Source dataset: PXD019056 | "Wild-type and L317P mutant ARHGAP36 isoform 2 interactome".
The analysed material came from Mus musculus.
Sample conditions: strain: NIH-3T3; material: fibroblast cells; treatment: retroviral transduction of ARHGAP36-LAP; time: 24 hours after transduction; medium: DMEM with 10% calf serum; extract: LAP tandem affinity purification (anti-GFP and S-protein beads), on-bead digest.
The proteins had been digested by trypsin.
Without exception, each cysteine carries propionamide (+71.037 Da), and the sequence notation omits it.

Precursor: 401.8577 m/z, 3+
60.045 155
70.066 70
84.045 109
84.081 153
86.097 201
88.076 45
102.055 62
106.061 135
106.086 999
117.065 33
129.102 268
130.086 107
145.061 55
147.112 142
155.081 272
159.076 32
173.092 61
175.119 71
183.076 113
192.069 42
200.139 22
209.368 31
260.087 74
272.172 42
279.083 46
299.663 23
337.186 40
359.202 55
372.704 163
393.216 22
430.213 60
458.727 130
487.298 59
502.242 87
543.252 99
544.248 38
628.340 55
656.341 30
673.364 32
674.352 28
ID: EASGDAGEKSPR
Conf.: 0.99
Modifications: none | Elemental formula: C47H78N16O21 | Monoisotopic mass: 1202.5527 Da | Precursor mass error: -1.2 ppm | Bonds covered: 9 of 11 | Protein match: Nucleolar RNA helicase 2 (Ddx21, Q9JIK5) | Order not fixed by the main ion series: E1-A2, G7-E8
What each peak is: 60.045 -> imm. S, 70.066 -> imm. P, 84.045 -> imm. E-H2O, 84.081 -> imm. K-NH3, 102.055 -> a1, 173.092 -> a2, 175.119 -> y1, 183.076 -> b2-H2O, 260.087 -> int SGD, 272.172 -> y2, 337.186 -> y6^2, 359.202 -> y3, 372.704 -> y7^2, 430.213 -> y8^2, 458.727 -> y9^2, 487.298 -> y4, 502.242 -> y10^2, 656.341 -> y6-NH3, 673.364 -> y6